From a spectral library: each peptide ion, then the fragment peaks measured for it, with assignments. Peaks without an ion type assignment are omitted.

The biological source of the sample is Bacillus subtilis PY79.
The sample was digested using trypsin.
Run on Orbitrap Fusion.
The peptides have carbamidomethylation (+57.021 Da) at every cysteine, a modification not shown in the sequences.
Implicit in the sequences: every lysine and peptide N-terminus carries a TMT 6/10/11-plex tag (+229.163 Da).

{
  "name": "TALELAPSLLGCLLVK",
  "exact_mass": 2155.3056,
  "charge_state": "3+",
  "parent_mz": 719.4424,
  "productMz": [133.043,230.171,280.167,298.177,331.144,331.219,376.277,402.256,475.346,515.341,588.431,616.390,644.384,664.916,700.435,701.515,729.473,757.469,828.506,861.546,918.568,984.596,994.580,1012.591,1031.649,1125.679,1231.763],
  "ab": [3,45,10,6,6,3,60,6,44,10,29,11,53,21,6,9,3,65,100,8,20,3,15,13,4,7,3],
  "assignment": ["imm. C(cam)","cleaved tag","int(PSL-H2O)","int(PSL)","int(LGC)","b(1)","y(1)","b(2)","y(2)","b(3)","y(3)","y(9)++","b(4)","y(10)++","y(11)++","y(4)","a(5)","b(5)","b(6)","y(5)","y(6)","a(8)","b(8)-H2O","b(8)","y(7)","b(9)","y(9)"]
}
Confidence: confident, 99%

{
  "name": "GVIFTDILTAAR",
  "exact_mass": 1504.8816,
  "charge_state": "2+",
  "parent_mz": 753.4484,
  "productMz": [112.087,120.081,157.109,158.093,173.093,175.120,197.129,199.181,215.140,217.083,227.176,229.131,230.171,246.157,259.198,261.160,287.193,300.168,310.214,317.194,328.225,330.167,346.141,357.215,358.267,364.152,386.262,401.215,418.243,471.351,477.236,499.346,514.300,531.327,618.420,626.400,644.411,646.415,719.467,729.452,742.412,744.446,747.462,759.439,844.479,860.487,862.490,947.578,975.574,989.542,1007.555,1060.661,1088.657,1120.638,1171.694,1189.703,1219.707,1242.730,1260.744],
  "ab": [2,3,1,5,2,23,3,1,1,2,1,8,18,4,4,2,25,4,2,4,1,2,2,1,26,4,36,4,4,6,5,32,2,4,4,2,59,17,1,2,2,4,6,7,3,12,100,3,32,1,26,1,11,26,4,3,9,1,2],
  "assignment": ["imm. R-NH3","imm. F","y(1)-H2O","y(1)-NH3","int(TA)","y(1)","int(LT-H2O)","int(IL-CO)","int(LT)","int(TD)","int(IL)","y(2)-NH3","cleaved tag","y(2)","a(1)","int(IF)","b(1)","y(3)-NH3","int(ILT-H2O)","y(3)","int(ILT)","int(TDI)","int(FTD-H2O)","int(LTAA)","a(2)","int(FTD)","b(2)","y(4)-NH3","y(4)","a(3)","int(IFTD)","b(3)","y(5)-NH3","y(5)","a(4)","y(6)-H2O","y(6)","b(4)","a(5)","b(5)-H2O","y(7)-NH3","p-H2O++","b(5)","y(7)","b(6)-H2O","y(8)","b(6)","a(7)","b(7)","y(9)-H2O","y(9)","a(8)","b(8)","y(10)","b(9)-H2O","b(9)","y(11)","b(10)-H2O","b(10)"]
}
Confidence: confident, 99%

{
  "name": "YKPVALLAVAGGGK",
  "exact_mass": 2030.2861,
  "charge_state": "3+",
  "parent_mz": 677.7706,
  "productMz": [136.076,143.118,171.113,185.129,230.171,268.166,365.240,376.277,393.235,433.299,490.321,547.342,565.373,618.380,717.449,722.501,750.495,788.487,847.547,901.570,918.621,946.616,989.660,1014.655,1017.654,1085.697,1102.741,1130.740,1215.828,1243.823,1281.814,1286.867,1314.862],
  "ab": [1,3,2,1,23,1,2,9,3,5,8,31,4,38,15,7,16,17,2,7,17,32,17,3,96,5,26,100,11,66,2,3,43],
  "assignment": ["imm. Y","int(VA-CO)","int(VA)","int(AL)","cleaved tag","int(PVA)","a(1)","y(1)","b(1)","y(2)","y(3)","y(4)","int(PVALLA)","y(5)","y(6)","a(2)","b(2)","y(7)","b(3)","y(8)","a(4)","b(4)","a(5)","y(9)","b(5)","y(10)","a(6)","b(6)","a(7)","b(7)","y(12)","a(8)","b(8)"]
}
Confidence: confident, 99%

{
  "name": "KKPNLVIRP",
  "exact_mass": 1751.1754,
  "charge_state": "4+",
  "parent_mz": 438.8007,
  "productMz": [112.087,116.071,230.171,255.146,272.173,325.188,424.256,484.326,559.434,587.430,597.410,694.428,711.454,808.506,916.693,944.689,1127.789,1155.780,1240.874,1268.867,1339.946,1367.935,1752.187],
  "ab": [5,9,34,7,2,4,4,9,14,8,16,2,11,28,41,15,15,69,10,58,16,25,100],
  "assignment": ["imm. R-NH3","y(1)","cleaved tag","y(2)-NH3","y(2)","int(PNL)","int(PNLV)","y(4)","a(1)","b(1)","y(5)","y(6)-NH3","y(6)","y(7)","a(2)","b(2)","a(4)","b(4)","a(5)","b(5)","a(6)","b(6)","p"]
}
Confidence: confident, 99%